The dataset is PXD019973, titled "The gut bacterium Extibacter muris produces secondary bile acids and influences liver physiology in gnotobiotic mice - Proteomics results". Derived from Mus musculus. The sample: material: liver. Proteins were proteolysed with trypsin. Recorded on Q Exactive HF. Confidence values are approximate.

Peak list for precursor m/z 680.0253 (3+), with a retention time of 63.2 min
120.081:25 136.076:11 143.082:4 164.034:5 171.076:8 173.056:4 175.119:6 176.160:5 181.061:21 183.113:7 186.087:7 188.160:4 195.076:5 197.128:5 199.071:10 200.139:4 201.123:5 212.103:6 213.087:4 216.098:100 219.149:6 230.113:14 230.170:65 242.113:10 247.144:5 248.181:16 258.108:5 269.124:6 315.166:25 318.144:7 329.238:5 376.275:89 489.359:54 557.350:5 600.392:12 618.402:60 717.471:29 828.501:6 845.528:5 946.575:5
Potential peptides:
1. SQVFSTAADGQTQVEIK(+229.16) - secure, 99%
Modifications: a TMT 6/10/11-plex tag on K17 | Elemental formula: C85[13C]4H145N22[15N]O31 | Monoisotopic mass: 2037.0581 Da | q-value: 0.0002 | From protein: Stress-70 protein, mitochondrial (Hspa9, P38647) | Protein's organism: Mus musculus | Observed mass: 2037.054 Da | Order not shown by the fragments: S1-Q2, F4-Q11
Annotated peaks: 120.081 = immonium F; 143.082 = internal AA; 173.056 = internal DG; 186.087 = internal GQ; 199.071 = b2-NH3+; 212.103 = internal QT-H2O; 216.098 = b2+; 219.149 = internal VF-CO; 230.113 = internal QT; 230.170 = intact tag; 247.144 = internal VF; 258.108 = internal AAD; 315.166 = b3+; 376.275 = y1+; 489.359 = y2+; 600.392 = y3-H2O+; 618.402 = y3+; 717.471 = y4+; 828.501 = y5-NH3+; 845.528 = y5+; 946.575 = y6+